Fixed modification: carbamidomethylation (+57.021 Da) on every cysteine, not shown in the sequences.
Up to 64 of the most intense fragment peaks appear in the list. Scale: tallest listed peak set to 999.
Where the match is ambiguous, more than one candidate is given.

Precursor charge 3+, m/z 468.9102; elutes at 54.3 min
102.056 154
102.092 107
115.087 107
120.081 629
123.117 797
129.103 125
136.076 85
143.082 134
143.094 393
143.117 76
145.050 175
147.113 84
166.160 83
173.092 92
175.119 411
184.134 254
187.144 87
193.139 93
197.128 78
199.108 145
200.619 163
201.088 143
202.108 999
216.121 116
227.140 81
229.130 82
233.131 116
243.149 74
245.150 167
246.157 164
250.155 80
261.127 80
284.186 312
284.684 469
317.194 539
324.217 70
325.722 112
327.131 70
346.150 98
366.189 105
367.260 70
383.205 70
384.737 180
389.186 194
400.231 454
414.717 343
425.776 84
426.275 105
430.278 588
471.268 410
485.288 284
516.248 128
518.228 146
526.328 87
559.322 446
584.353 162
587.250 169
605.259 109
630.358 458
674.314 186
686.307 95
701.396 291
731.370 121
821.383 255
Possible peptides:
1. M(ox)LQESVAAELAAR (confidence 0.99)
Calculated mass: 1403.7079 Da
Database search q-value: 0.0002
Source protein: ATP synthase gamma chain, chloroplastic (ATP, D8LBF0)
Species: Ectocarpus siliculosus
Neutral mass: 1403.709 Da
Peak identities:
y(4) 430.28
y(3) 317.19
y(6) 630.36
y(5) 559.32
y(1) 175.12
y(7) 701.40
b(3) 389.19
b(5)-H2O 587.25
y(2) 246.16
immonium E 102.06
b(4) 518.23
a(2) 233.13
b(5) 605.26
y(2)-NH3 229.13
b(2) 261.13
b(2)-CH4SO 197.13

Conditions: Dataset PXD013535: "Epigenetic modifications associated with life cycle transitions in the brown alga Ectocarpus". The sample analysed here came from Ectocarpus siliculosus. Recorded for this sample: strain: Ec32; material: histones from isolated nuclei; extract: acid-extracted histones, SDS-PAGE gel band, protease digest. Digestion of the proteins employed trypsin. Mass spectrometer Q Exactive HF-X, fragmentation HCD.